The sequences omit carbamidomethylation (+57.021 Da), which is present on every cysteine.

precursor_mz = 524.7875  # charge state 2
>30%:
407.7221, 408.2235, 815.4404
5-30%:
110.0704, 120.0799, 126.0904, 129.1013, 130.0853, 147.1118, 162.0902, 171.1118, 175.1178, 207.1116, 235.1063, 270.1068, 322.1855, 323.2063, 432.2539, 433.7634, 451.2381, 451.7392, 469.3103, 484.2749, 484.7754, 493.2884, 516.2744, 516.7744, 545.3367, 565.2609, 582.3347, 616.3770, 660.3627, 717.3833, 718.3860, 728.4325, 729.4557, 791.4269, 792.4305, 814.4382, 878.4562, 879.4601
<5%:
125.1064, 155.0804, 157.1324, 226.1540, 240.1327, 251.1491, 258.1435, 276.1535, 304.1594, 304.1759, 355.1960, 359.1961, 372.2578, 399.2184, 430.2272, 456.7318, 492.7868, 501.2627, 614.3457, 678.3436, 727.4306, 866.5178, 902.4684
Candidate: [Acetyl]-KSLIAM[Oxidation]AEK - 35%
Measured neutral mass: 1047.560 Da
Assigned peaks: 129.1013 y1-H2O; 130.0853 y1-NH3; 147.1118 y1; 171.1118 b1; 240.1327 b2-H2O; 258.1435 b2; 276.1535 y2; 430.2272 y4-CH4SO; 492.7868 precursor-CH4SO²⁺; 501.2627 y5-CH4SO; 516.2744 precursor-NH3²⁺; 565.2609 y5; 614.3457 y6-CH4SO; 678.3436 y6; 727.4306 y7-CH4SO; 791.4269 y7; 878.4562 y8

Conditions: The sample was prepared from Flavobacterium johnsoniae UW101. Protease for the digest: trypsin. What were the spectra measured on? Orbitrap Fusion Lumos.